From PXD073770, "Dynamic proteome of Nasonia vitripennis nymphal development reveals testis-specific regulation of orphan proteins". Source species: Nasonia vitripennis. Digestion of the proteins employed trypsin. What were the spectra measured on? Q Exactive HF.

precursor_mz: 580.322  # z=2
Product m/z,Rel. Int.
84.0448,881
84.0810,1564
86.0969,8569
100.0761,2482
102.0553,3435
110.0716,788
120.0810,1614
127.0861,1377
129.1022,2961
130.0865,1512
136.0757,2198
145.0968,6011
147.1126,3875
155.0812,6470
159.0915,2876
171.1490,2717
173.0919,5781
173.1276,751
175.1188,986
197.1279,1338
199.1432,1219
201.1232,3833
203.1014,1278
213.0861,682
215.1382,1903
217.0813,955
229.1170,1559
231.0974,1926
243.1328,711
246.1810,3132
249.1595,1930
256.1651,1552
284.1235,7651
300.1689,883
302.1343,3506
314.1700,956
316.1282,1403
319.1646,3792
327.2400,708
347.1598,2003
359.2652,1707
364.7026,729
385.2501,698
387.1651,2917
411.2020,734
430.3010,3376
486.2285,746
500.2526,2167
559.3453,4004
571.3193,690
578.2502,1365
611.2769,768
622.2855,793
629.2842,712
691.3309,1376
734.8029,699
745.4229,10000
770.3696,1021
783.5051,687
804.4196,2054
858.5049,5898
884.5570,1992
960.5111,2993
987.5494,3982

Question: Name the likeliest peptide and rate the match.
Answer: ATELWEAIVK
Conf.: 0.99
Other candidates: none close

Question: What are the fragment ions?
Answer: imm. E-H2O = 84.0448 | imm. K-NH3 = 84.0810 | imm. L/I = 86.0969 | imm. E = 102.0553 | y1-H2O = 129.1022 | y1-NH3 = 130.0865 | a2 = 145.0968 | y1 = 147.1126 | b2-H2O = 155.0812 | imm. W = 159.0915 | b2 = 173.0919 | TE-CO internal = 203.1014 | TE-H2O internal = 213.0861 | EL-CO internal = 215.1382 | TE internal = 231.0974 | EL internal = 243.1328 | y2 = 246.1810 | b3-H2O = 284.1235 | LW internal = 300.1689 | b3 = 302.1343 | EAI internal = 314.1700 | WE internal = 316.1282 | y3 = 359.2652 | y6-NH3(2+) = 364.7026 | WEA internal = 387.1651 | y4 = 430.3010 | LWEA internal = 500.2526 | y5 = 559.3453 | parent-H2O(2+) = 571.3193 | y6 = 745.4229 | y7 = 858.5049 | y8 = 987.5494

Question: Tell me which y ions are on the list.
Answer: y1, y2, y3, y4, y5, y6, y7 and y8.

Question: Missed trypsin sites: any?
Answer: None present.

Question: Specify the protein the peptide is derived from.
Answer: Troponin T (A0A7M7QA75), residues 237 to 246 (other genes whose proteins hold it: 1).

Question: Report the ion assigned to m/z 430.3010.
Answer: mz=430.3010; ion=y4; description=the last 4 residues (AIVK), charge 1+